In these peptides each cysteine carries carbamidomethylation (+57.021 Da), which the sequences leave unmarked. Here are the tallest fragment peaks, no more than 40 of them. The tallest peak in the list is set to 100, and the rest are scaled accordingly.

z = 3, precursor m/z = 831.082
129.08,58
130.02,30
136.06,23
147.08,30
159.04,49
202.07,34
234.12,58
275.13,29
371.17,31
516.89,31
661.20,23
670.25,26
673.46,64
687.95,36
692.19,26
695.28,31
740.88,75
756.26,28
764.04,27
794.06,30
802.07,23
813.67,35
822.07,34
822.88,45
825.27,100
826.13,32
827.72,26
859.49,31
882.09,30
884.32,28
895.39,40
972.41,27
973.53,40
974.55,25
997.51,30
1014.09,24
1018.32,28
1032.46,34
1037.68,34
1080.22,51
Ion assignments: y_1-H2O 129.08; y_1 147.08; b_2 202.07; y_2 234.12; y_5²⁺ 275.13; y_9²⁺ 516.89; b_6 661.20; y_12²⁺ 687.95; y_18³⁺ 692.19; y_6 695.28; b_7-H2O 756.26; y_20³⁺ 764.04; y_14²⁺ or y_21³⁺ 802.07; precursor-H2O³⁺ 825.27; y_15²⁺ 859.49; y_8 895.39; b_17²⁺ 972.41; y_17²⁺ 973.53; b_18-H2O²⁺ 1014.09; b_9 1018.32; y_9 1032.46; y_18²⁺ 1037.68; b_19²⁺ 1080.22
ID: SNSEKDIDEVLQTHTVFTNVSK (99%)
Modifications: none | Formula: C106H171N29O40 | Monoisotopic mass: 2490.2238 Da | Cleavages seen: 14 of 21 | Protein's organism: Drosophila melanogaster | Measured neutral mass: 2490.224 Da

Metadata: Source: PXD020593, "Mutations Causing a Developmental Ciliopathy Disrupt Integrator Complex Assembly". Species listed for the study: Drosophila melanogaster and Homo sapiens. Sample conditions: strain: S2. The proteins were cleaved with trypsin. Recorded on Orbitrap Fusion. The fragment scans are low resolution (about ±0.5 m/z).